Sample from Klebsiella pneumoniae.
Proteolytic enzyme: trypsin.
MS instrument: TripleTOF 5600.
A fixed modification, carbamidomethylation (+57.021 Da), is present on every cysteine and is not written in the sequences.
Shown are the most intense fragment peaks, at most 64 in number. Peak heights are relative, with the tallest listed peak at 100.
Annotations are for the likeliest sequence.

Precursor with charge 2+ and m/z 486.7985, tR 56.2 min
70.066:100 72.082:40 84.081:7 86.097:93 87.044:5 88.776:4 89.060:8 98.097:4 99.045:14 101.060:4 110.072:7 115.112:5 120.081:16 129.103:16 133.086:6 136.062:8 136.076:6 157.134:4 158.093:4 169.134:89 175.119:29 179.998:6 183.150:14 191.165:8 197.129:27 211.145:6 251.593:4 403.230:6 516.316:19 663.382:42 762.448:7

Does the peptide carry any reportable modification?
No, there is none to report.

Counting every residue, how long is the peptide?
Length: 8 residues.

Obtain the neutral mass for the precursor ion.
971.582 Da, where the mass equals 2 times (m/z − 1.00728).

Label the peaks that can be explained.
m/z 70.07: P immonium
m/z 72.08: V immonium
m/z 86.10: L/I immonium
m/z 120.08: F immonium
m/z 158.09: y1-NH3
m/z 169.13: int. PV-CO
m/z 175.12: y1
m/z 183.15: a2
m/z 197.13: int. PV
m/z 211.15: b2
m/z 403.23: y3
m/z 516.32: y4
m/z 663.38: y5
m/z 762.45: y6

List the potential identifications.
- IPVFLLDR [0.99]